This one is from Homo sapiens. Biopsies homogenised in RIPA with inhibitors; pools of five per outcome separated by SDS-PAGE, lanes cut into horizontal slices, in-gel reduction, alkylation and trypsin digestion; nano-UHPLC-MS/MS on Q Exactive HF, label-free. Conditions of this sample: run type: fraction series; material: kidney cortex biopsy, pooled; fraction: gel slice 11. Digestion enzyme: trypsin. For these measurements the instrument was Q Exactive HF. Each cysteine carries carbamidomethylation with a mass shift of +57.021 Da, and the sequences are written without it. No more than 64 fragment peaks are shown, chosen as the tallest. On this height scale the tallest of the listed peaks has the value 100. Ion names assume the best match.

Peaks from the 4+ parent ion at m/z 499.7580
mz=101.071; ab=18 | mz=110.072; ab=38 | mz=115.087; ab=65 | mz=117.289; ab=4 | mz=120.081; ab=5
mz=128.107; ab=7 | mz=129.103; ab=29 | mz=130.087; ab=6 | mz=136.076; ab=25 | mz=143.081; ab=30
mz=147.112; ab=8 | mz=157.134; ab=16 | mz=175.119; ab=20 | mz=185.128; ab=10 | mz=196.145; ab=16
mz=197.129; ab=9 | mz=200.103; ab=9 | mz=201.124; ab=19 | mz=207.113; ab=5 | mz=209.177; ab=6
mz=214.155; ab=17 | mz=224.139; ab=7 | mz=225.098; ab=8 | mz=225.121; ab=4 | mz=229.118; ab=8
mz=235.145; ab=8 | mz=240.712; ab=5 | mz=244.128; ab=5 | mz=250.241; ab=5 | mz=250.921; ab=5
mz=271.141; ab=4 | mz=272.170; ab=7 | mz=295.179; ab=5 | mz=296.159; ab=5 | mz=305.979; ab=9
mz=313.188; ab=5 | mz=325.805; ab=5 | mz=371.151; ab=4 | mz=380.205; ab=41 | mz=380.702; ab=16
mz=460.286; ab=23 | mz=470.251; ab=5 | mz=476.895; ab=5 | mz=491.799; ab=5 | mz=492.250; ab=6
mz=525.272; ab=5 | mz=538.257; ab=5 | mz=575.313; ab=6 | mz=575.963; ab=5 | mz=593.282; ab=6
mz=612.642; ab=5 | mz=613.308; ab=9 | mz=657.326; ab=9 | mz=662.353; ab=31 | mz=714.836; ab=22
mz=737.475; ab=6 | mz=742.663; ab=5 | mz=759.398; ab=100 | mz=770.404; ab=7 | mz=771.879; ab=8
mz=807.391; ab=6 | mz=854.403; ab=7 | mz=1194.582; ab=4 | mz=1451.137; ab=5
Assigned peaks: [(175.119, "y1"), (460.286, "y4"), (575.313, "y5"), (662.353, "y6"), (759.398, "y7"), (380.205, "y7^2"), (492.250, "y9^2"), (593.282, "y11^2"), (657.326, "y12^2"), (714.836, "y13^2"), (476.895, "y13^3"), (575.963, "y16^3"), (143.081, "b2"), (271.141, "b3"), (115.087, "a2"), (157.134, "int(LA-CO)"), (185.128, "int(LA)"), (200.103, "int(AQ)"), (201.124, "int(LD-CO)"), (225.098, "int(SH)"), (229.118, "int(LD)"), (244.128, "int(DK)"), (313.188, "int(AQL)"), (101.071, "imm(Q)"), (110.072, "imm(H)")]
Suggested sequence: AAQLALDKSDSHPSDALTR, confident
PTMs: none
Theoretical neutral mass: 1995.0021 Da
Explained intensity: 62%
Bonds covered: 11 of 18
From protein: Very long-chain specific acyl-CoA dehydrogenase, mitochondrial (ACADVL, P49748)
Location: 44-62
Neutral mass: 1995.003 Da
Cleavage: one end was not made by the enzyme
Residues the ladder does not order: L4-L6, S9-D10, S11-H12, A16-T18